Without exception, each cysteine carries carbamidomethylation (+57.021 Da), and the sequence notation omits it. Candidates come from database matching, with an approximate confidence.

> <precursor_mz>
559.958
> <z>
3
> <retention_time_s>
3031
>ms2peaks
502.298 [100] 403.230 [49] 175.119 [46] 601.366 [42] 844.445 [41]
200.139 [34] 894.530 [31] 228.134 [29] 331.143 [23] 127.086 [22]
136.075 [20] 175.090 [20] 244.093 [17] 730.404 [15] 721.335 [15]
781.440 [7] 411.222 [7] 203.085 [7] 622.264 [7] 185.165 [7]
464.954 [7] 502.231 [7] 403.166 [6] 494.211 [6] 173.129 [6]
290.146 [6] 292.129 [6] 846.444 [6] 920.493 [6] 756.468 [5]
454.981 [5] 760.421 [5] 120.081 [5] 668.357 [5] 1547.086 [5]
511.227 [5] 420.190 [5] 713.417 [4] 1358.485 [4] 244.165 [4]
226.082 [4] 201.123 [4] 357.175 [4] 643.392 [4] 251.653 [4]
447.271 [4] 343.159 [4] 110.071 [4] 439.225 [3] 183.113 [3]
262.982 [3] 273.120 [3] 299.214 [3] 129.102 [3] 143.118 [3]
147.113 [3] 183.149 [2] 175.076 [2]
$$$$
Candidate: AMQYQVLNEVVIDR 99%
Modified residues: none
Molecular formula: C73H120N20O23S
Theoretical neutral mass: 1676.8556 Da
Bonds covered: 12 of 13
Protein's organism: Homo sapiens
Precursor neutral mass: 1676.852 Da
Stretches of unproven order: A1-M2
What each peak is: 502.298 y4, 403.230 y3, 175.119 y1, 601.366 y5, 844.445 y7, 200.139 internal QV-CO, 228.134 internal QV, 331.143 b3, 136.075 imm(Y), 175.090 a2, 244.093 internal NE, 730.404 y6, 721.335 b6, 203.085 b2, 622.264 b5, 494.211 b4, 290.146 y2, 292.129 internal QY, 420.190 internal QYQ, 226.082 internal NE-H2O, 357.175 internal LNE, 251.653 y4^2, 343.159 internal NEV, 273.120 y2-NH3

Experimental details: Organism of origin: Homo sapiens. The data were collected using HCD fragmentation.